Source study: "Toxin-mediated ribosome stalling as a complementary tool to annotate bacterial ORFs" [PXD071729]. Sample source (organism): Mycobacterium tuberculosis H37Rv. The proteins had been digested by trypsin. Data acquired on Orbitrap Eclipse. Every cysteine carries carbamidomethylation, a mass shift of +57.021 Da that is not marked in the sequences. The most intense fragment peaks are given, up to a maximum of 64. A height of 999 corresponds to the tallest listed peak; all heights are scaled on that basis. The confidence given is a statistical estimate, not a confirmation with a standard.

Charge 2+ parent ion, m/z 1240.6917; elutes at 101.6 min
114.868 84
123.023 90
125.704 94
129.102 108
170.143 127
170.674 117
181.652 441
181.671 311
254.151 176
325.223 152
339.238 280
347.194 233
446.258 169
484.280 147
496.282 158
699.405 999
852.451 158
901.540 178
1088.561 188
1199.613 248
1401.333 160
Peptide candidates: {"VALEAPLKQIAFNSGLEPGVVAEK": "60%", "something unlisted": "40%"}
Fragment matches: {"699.41": "y7", "339.24": "internal PLK", "1199.61": "y12", "347.19": "y3", "254.15": "internal PGV", "446.26": "y4", "484.28": "b5", "129.10": "y1-H2O"}